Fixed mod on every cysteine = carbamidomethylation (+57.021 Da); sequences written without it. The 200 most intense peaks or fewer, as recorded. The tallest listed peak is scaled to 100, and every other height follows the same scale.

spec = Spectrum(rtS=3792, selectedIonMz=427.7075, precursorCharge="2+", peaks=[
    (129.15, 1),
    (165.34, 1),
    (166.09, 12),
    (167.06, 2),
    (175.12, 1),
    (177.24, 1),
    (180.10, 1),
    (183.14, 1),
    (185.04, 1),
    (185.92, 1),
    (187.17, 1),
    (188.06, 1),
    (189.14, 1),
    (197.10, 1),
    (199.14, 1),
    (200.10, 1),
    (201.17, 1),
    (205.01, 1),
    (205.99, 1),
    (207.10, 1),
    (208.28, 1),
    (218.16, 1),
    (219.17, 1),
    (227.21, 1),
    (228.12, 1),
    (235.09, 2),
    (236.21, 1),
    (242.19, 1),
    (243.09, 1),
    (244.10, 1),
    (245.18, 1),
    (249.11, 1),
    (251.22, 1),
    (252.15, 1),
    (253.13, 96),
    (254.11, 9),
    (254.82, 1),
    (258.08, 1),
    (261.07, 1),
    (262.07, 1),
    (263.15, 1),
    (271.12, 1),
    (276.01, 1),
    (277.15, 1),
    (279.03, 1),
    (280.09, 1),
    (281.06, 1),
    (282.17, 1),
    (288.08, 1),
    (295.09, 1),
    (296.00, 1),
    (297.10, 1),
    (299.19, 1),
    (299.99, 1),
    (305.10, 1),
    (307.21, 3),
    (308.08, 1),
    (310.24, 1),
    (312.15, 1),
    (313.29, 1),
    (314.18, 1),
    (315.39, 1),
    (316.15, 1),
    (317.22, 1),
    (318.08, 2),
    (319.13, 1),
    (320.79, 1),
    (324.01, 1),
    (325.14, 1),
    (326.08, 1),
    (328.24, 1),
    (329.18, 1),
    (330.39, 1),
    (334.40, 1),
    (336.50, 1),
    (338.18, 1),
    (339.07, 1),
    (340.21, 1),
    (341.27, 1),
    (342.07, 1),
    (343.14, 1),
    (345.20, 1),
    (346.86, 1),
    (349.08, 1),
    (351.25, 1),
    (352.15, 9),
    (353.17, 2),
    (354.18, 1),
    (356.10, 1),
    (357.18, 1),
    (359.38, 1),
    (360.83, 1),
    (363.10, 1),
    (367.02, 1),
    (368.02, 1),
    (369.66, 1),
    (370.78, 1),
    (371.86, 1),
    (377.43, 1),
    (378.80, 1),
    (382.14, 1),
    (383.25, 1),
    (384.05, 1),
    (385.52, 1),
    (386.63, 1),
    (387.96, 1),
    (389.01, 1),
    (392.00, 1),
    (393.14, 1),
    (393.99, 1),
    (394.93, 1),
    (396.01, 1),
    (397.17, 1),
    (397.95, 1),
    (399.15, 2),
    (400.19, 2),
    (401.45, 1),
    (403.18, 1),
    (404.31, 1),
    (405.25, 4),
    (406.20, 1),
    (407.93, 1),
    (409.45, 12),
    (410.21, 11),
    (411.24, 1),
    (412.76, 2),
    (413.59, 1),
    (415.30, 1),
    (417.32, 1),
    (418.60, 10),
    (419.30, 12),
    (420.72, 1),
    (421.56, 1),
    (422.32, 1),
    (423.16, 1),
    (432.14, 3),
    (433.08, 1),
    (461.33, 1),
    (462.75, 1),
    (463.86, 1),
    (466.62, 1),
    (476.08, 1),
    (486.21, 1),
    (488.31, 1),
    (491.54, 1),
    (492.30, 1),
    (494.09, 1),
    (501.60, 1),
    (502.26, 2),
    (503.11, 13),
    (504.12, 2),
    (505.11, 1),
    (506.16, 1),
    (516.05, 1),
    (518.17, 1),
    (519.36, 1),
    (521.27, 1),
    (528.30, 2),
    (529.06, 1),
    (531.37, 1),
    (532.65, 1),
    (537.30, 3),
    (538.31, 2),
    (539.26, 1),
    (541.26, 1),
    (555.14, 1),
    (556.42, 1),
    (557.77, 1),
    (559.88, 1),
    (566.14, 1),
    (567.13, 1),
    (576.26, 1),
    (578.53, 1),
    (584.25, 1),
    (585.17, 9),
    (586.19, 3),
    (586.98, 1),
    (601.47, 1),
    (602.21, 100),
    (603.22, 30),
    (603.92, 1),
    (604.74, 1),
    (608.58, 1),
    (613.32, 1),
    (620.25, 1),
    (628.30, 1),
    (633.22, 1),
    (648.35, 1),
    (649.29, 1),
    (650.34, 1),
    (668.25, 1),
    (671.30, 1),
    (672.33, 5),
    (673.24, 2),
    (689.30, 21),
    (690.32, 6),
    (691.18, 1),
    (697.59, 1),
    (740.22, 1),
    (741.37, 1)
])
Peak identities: 166.09 -> y1 +F, 253.13 -> y2 +S, 352.15 -> y3 +V, 537.30 -> y5 +NA, 318.08 -> b3 +GM[Oxidation]I, 432.14 -> b4 +N, 503.11 -> b5 +A, 602.21 -> b6 +V, 689.30 -> b7 +S, 235.09 -> y2-H2O, 405.25 -> y4-H2O, 585.17 -> b6-NH3, 672.33 -> b7-NH3, 418.60 -> p-H2O(2+), 353.17 -> y3 M+1, 406.20 -> y4-H2O M+1, 433.08 -> b4 M+1, 504.12 -> b5 M+1, 586.19 -> b6-NH3 M+1, 603.22 -> b6 M+1, 673.24 -> b7-NH3 M+1, 690.32 -> b7 M+1
Potential peptides:
1) GM[Oxidation]INAVSF, probability 0.99
Precursor error: +0.1 ppm
Intensity explained: 69%
Cleavages seen: 5 of 7
Protein: Large ribosomal subunit protein uL30 (rpmD, P0AG53)
Residues: 46-53
Order not fixed by the main ion series: G1-I3

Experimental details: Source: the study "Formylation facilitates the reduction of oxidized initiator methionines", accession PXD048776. The sample was sourced from Escherichia coli. Conditions of this sample: method: C18 nanoLC, Orbitrap Fusion Lumos, positive mode, DDA CID. Digest: trypsin. Ions fragmented via CID. The fragment scans are low resolution (about ±0.5 m/z).